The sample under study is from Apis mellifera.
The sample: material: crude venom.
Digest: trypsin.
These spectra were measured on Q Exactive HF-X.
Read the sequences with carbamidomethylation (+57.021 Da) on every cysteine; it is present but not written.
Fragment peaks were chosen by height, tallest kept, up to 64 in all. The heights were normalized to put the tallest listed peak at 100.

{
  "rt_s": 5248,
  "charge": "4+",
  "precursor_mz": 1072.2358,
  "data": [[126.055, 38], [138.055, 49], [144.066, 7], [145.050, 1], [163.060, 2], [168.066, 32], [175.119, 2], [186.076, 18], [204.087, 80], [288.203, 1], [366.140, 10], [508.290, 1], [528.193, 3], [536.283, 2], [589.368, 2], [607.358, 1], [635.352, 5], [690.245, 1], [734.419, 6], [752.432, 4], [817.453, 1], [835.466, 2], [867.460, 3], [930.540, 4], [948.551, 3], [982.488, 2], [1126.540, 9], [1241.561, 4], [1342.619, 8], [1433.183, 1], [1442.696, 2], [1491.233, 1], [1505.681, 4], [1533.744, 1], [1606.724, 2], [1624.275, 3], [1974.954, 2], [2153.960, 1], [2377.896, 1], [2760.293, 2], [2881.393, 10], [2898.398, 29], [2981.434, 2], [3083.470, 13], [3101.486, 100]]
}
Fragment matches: y1 +R (175.119) | y2 +I (288.203) | y5 +STL (589.368) | y6 +Y (752.432) | y7 +D (867.460) | y8 +D (982.488) | y10 +GS (1126.540) | y11 +D (1241.561) | y12 +T (1342.619) | y13 +Y (1505.681) | y14 +T (1606.724) | b5 (536.283) | b6 +V (635.352) | b7 +V (734.419) | b8 +T (835.466) | b9 +I (948.551) | b8-H2O (817.453) | b9-H2O (930.540) | a5 (508.290) | a6 (607.358) | ox HexNAc fragment (138.055) | ox HexNAc fragment (144.066) | ox HexNAc-2H2O (168.066) | ox HexNAc-H2O (186.076) | ox HexNAc (204.087) | ox HexHexNAc (366.140) | ox Hex2HexNAc (528.193) | Y1+Fuc^2+ (1624.275) | Y0 (2898.398) | Y1 (3101.486)
Peptide: IIDGHVVTINETTYTDGSDDYSTLIR, glycosylated (about 1388 Da of glycan, composition uncertain)
Confidence in the match: 90%
Alternative assignments: none
Precursor neutral mass: 4284.914 Da